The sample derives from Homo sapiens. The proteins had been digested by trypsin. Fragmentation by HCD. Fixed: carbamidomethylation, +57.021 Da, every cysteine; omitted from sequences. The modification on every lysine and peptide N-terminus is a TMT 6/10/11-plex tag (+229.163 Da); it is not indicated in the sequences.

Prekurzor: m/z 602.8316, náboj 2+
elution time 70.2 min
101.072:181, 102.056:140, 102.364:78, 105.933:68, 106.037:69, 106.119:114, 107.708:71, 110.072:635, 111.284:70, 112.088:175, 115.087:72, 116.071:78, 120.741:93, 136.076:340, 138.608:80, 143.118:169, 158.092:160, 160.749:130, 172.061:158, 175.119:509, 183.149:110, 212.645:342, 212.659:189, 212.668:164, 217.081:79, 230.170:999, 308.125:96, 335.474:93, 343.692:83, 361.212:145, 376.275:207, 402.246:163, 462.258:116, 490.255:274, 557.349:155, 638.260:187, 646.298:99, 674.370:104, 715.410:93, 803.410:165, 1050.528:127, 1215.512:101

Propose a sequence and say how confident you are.
MEIAELNR 0.98

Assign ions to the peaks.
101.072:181 [?], 102.056:140 [imm E], 102.364:78 [?], 105.933:68 [?], 106.037:69 [?], 106.119:114 [?], 107.708:71 [?], 110.072:635 [?], 111.284:70 [?], 112.088:175 [imm R-NH3], 115.087:72 [?], 116.071:78 [?], 120.741:93 [?], 136.076:340 [?], 138.608:80 [?], 143.118:169 [?], 158.092:160 [y1-NH3], 160.749:130 [?], 172.061:158 [?], 175.119:509 [y1], 183.149:110 [?], 212.645:342 [?], 212.659:189 [?], 212.668:164 [?], 217.081:79 [?], 230.170:999 [cleaved tag], 308.125:96 [?], 335.474:93 [?], 343.692:83 [?], 361.212:145 [b1], 376.275:207 [?], 402.246:163 [y3], 462.258:116 [a2], 490.255:274 [b2], 557.349:155 [?], 638.260:187 [?], 646.298:99 [?], 674.370:104 [b4], 715.410:93 [y6], 803.410:165 [b5], 1050.528:127 [?], 1215.512:101 [?]

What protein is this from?
Keratin, type II cytoskeletal 1b (KRT77, Q7Z794), residues 380 to 387.

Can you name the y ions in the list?
y1, y3 and y6.

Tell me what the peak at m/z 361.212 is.
m/z 361.212, ion b1, the first residue (M), charge 1+.